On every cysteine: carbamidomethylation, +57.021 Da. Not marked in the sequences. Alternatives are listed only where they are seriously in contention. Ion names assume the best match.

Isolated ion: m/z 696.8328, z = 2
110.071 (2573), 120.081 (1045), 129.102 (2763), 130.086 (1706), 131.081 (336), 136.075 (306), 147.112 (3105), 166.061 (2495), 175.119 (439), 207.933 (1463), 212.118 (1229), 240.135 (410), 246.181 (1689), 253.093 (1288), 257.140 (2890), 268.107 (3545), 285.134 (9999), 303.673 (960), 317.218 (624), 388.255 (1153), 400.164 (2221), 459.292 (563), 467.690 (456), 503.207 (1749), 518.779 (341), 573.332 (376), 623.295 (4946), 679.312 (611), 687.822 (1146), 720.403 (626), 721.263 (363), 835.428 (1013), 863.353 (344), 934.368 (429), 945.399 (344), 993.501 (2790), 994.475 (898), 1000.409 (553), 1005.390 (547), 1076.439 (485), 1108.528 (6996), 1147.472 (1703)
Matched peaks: 147.11 (y1), 246.18 (y2), 317.22 (y3), 388.26 (y4), 459.29 (y5), 573.33 (y6), 720.40 (y7), 835.43 (y8), 993.50 (y10), 1108.53 (y11), 623.30 (y12^2), 285.13 (b2), 400.16 (b3), 934.37 (b8), 467.69 (b8^2), 503.21 (b9^2), 1076.44 (b10), 1147.47 (b11), 129.10 (y1-H2O), 130.09 (y1-NH3), 257.14 (a2), 687.82 (parent-H2O^2), 253.09 (int(HD)), 110.07 (imm(H)), 120.08 (imm(F))
Top hit: FHDGTDFNAAAVK
Assignment confidence: high, 99%
Modified residues: none; Chemical formula: C62H89N17O20; Monoisotopic mass: 1391.6470 Da; Precursor error: +2.9 ppm; Share of listed intensity explained: 78%; Order taken from the database: G4-T5

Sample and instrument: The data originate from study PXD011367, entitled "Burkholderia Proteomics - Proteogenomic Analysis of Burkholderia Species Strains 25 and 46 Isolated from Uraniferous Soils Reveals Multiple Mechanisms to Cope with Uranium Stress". Sample: Burkholderia sp. H5.7(2011). Experimental condition: strain: SRS-46; genome: SAMN08567954; material: cells; treatment: uranyl nitrate; dose: 1000 µM uranium; time: 1 day; medium: 4 M medium with 0.04% yeast extract. Enzyme used for proteolysis: trypsin. Tandem mass spectra were obtained on Q Exactive.